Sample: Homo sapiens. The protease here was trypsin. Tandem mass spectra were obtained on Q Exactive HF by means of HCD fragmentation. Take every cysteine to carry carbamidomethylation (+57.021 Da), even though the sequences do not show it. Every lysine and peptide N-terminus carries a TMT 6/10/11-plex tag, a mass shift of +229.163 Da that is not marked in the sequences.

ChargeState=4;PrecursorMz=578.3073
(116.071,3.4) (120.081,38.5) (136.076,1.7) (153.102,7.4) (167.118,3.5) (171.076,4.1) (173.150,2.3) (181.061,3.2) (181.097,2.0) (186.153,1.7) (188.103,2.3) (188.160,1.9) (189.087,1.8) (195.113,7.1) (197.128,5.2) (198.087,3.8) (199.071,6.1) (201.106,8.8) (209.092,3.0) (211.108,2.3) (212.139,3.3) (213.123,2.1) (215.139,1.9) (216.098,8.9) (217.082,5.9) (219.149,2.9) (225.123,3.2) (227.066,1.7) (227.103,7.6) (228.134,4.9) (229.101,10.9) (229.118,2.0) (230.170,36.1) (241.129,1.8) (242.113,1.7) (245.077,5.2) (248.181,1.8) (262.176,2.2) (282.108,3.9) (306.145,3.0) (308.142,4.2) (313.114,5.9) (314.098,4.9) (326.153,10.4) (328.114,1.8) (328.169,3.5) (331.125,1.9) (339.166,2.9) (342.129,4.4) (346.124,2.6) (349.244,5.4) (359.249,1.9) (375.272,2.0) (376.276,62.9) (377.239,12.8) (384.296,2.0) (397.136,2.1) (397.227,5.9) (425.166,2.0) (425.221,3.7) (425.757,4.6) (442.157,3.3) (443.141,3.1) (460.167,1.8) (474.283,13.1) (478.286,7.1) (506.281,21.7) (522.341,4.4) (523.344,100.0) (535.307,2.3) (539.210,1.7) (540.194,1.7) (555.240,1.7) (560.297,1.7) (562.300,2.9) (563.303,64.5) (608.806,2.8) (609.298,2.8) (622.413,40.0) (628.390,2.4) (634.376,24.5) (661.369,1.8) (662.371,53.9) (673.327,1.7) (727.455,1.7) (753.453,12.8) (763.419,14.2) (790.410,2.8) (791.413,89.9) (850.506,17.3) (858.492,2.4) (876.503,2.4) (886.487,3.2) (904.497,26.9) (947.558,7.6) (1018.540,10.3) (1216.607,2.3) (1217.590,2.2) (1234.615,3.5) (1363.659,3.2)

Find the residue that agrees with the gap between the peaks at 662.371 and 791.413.
The separation is 129.042, consistent with glutamate (E) at residue mass 129.043.

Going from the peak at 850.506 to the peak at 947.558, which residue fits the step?
Subtraction gives 97.052, which matches the residue mass of proline (P) (97.053).

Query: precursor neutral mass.
The value is 2309.200 Da, the product of (m/z − 1.00728) and 4.

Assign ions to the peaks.
523.344 [y2], 791.413 [b5], 563.303 [b3], 376.276 [y1], 662.371 [b4], 622.413 [y3], 120.081 [imm. F], 230.170 [whole tag], 904.497 [b6], 634.376 [a4], 506.281 [b2], 850.506 [y5], 763.419 [a5], 474.283 [y6++], 753.453 [y4], 377.239 [b1], 229.101 [PM internal], 326.153 [PPM internal], 1018.540 [b7], 216.098 [NT internal], 201.106 [PM-CO internal], 947.558 [y6], 227.103 [EP internal], 478.286 [a2], 195.113 [PP internal], 199.071 [TD-H2O internal], 217.082 [TD internal], 313.114 [NTD-H2O internal], 349.244 [a1], 245.077 [DE internal], 228.134 [LN internal], 425.757 [y5++], 342.129 [DEP internal], 198.087 [NT-H2O internal], 425.221 [PPMV internal], 1234.615 [b9], 167.118 [PP-CO internal], 328.169 [PMV internal], 886.487 [b6-H2O], 1363.659 [b10], 209.092 [EP-H2O internal], 346.124 [TDE internal], 876.503 [a6], 211.108 [VE-H2O internal], 188.103 [NT-CO internal], 535.307 [a3], 1216.607 [b9-H2O], 262.176 [y2++], 1217.590 [b9-NH3], 229.118 [VE internal], 331.125 [NTD internal], 359.249 [y1-NH3], 189.087 [TD-CO internal], 460.167 [NTDE internal], 328.114 [TDE-H2O internal], 227.066 [DE-H2O internal]

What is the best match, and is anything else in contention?
FEGVELNTDEPPMVFK (0.99)

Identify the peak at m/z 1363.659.
You are looking at b10 at m/z 1363.659, which corresponds to the first 10 residues (FEGVELNTDE), charge 1+.

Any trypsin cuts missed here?
None were missed.

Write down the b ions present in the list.
b1, b2, b3, b4, b5, b6, b7, b9 and b10.

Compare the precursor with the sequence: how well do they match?
Error in ppm: -0.8 (calculated m/z 578.3078).